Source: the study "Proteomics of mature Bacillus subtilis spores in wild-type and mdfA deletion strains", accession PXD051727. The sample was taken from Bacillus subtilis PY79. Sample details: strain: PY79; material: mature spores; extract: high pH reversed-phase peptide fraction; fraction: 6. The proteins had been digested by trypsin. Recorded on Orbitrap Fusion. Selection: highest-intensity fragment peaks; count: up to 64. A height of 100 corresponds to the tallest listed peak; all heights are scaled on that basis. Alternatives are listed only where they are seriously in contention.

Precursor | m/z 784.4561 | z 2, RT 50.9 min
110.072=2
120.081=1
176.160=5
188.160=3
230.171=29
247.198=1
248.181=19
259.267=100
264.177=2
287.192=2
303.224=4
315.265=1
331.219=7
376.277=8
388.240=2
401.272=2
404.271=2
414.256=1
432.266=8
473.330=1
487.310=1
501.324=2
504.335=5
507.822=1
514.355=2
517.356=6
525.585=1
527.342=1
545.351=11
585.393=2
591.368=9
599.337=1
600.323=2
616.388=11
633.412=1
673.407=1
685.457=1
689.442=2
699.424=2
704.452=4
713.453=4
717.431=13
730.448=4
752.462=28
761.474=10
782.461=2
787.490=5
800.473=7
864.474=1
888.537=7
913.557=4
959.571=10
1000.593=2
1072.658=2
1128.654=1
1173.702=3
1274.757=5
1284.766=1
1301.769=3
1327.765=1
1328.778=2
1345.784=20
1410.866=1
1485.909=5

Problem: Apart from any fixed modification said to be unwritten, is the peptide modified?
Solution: Yes, as follows: a TMT 6/10/11-plex tag on the N-terminus, oxidation on M6 and a TMT 6/10/11-plex tag on K10.

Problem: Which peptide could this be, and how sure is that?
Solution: [+229.1629]-TTLATM[+15.9949]LSQK[+229.1629]
Confidence: high, 90%
Competing matches: none found

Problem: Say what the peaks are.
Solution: whole tag = 230.171 | a1 = 303.224 | b1 = 331.219 | y1 = 376.277 | a2 = 404.271 | b2-H2O = 414.256 | b2 = 432.266 | y2-NH3 = 487.310 | y2 = 504.335 | a3 = 517.356 | b3-H2O = 527.342 | b3 = 545.351 | y3 = 591.368 | b4 = 616.388 | a5 = 689.442 | b5-H2O = 699.424 | y4 = 704.452 | b5 = 717.431 | p-CH4SO²⁺ = 752.462 | y5-CH4SO = 787.490 | b6-CH4SO = 800.473 | b6 = 864.474 | y6-CH4SO = 888.537 | b7-CH4SO = 913.557 | y7-CH4SO = 959.571 | b8-CH4SO = 1000.593 | y8-CH4SO = 1072.658 | b9-CH4SO = 1128.654 | y9-CH4SO = 1173.702

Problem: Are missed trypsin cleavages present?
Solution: Zero missed sites.

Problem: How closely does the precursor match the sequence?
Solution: The error is -5.1 ppm relative to the theoretical m/z of 784.4601.